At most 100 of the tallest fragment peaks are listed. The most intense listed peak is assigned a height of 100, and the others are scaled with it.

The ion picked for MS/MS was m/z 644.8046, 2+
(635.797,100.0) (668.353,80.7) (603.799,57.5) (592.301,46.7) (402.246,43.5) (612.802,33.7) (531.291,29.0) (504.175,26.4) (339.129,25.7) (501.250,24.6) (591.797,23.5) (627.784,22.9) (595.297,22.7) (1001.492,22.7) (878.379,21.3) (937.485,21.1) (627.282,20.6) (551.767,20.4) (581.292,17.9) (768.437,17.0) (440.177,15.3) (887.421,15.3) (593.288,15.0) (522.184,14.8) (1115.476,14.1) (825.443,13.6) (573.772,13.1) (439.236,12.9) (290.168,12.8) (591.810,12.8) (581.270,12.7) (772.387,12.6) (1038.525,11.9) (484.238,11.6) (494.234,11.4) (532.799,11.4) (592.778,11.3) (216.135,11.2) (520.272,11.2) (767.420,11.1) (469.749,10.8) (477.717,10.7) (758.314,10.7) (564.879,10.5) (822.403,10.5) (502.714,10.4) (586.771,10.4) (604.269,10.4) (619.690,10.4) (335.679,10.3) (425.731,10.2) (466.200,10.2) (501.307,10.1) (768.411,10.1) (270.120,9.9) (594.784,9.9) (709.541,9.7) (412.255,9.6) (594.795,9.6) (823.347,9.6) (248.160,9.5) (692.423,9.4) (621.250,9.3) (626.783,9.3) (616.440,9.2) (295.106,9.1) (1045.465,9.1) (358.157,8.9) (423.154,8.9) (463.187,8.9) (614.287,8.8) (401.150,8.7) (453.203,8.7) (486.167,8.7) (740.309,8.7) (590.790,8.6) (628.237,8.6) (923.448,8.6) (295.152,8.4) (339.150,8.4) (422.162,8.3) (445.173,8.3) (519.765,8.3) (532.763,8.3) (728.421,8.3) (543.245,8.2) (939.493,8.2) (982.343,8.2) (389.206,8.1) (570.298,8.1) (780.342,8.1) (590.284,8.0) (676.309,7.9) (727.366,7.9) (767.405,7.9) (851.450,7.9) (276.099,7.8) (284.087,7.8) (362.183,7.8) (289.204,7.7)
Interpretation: [Carbamidomethyl]-ETSM[Oxidation]VHELNR
Estimated probability: 80%
Alternative assignments: E[Carbamidomethyl]TSM[Oxidation]VHELNR (10%)
Taxon: Homo sapiens
Measured neutral mass: 1287.595 Da
Peak assignments (top candidate):
- precursor-H2O 2+, 635.797
- y5, 668.353
- y3, 402.246
- precursor-CH4SO 2+, 612.802
- y4, 531.291
- b4-H2O, 504.175
- y8 2+, 501.250
- y8, 1001.492
- y8-CH4SO, 937.485
- y9 2+, 551.767
- b4, 522.184
- int HELN, 494.234
- y6, 767.420
- b6, 758.314
- b5, 621.250
- b6-H2O, 740.309

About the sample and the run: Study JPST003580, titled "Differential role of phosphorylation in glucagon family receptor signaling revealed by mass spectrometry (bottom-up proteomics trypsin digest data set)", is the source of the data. The biological source of the sample is Homo sapiens. Experimental condition: strain: FreeStyle 293-F; material: cells; treatment: glucagon (1-29); dose: 1 µM; time: 10 min. Proteolytic enzyme: trypsin.